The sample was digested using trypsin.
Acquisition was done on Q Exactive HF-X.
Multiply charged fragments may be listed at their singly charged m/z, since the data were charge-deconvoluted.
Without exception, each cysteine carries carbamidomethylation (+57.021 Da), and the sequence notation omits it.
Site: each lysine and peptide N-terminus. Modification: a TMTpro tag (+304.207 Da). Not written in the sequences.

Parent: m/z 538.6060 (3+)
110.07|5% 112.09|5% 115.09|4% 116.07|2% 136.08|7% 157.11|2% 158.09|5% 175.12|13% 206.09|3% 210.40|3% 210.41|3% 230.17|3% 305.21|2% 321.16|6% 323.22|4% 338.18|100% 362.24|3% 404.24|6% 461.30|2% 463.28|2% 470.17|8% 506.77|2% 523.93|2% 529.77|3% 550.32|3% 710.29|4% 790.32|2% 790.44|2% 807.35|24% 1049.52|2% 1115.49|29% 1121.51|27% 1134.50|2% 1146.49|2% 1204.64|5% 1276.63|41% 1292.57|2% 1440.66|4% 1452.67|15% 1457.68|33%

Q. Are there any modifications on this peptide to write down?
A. None to report.

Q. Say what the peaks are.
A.
175.12: y1
338.18: y2
710.29: y5
807.35: y6
362.24: b1
463.28: b2
550.32: b3
404.24: b5++
1276.63: b9
157.11: y1-H2O
158.09: y1-NH3
321.16: y2-NH3
790.32: y6-NH3
1134.50: y9-NH3
790.44: b5-NH3
470.17: internal-PPCD
112.09: immonium R-NH3
136.08: immonium Y
305.21: tag ion

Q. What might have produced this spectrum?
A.
- GTSTRPPCDYR: 0.99

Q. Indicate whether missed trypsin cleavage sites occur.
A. Zero.